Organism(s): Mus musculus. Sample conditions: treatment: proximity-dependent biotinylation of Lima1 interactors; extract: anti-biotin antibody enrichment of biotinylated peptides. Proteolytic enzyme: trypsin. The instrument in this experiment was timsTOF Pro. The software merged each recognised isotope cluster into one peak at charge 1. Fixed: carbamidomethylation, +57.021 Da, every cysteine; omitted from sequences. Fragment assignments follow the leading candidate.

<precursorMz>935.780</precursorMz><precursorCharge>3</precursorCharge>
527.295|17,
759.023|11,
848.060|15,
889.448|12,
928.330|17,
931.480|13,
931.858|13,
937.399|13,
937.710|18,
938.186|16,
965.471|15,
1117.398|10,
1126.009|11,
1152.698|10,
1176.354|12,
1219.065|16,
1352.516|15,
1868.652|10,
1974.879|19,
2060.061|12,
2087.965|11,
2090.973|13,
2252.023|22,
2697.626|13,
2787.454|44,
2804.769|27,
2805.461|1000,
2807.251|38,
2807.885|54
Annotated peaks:
* 1974.879 = y17
* 1219.065 = y20²⁺
* 1126.009 = y19²⁺
* 2087.965 = y18
Assignment: GPLTWYLDGAHTTSSVQACVHWYR
Match confidence: low
Lower-ranked matches: none found
Measured neutral mass: 2804.318 Da